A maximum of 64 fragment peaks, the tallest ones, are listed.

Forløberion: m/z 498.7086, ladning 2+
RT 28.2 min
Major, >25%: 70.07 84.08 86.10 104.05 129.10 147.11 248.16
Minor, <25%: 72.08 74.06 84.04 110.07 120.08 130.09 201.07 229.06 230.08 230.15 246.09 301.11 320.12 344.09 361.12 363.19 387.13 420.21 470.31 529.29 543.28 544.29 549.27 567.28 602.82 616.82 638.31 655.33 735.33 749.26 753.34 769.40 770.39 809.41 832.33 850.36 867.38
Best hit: M(ox)ND(-h2o)AFGDTK
How sure: 35%
Neutral mass: 995.403 Da
Fragment annotation: 104.05 = imm. M; 248.16 = y2; 129.10 = y1-H2O; 84.08 = imm. K-NH3; 147.11 = y1; 120.08 = imm. F; 567.28 = y5; 420.21 = y4; 130.09 = y1-NH3; 638.31 = y6; 749.26 = b7; 230.15 = y2-H2O; 74.06 = imm. T; 320.12 = int(FGD); 363.19 = y3; 549.27 = y5-H2O; 735.33 = y7

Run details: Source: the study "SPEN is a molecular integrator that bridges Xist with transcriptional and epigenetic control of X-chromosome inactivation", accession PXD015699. The sample derives from Mus musculus. The protease here was trypsin. The fragmentation method was HCD, and the measurements were made on Q Exactive HF-X.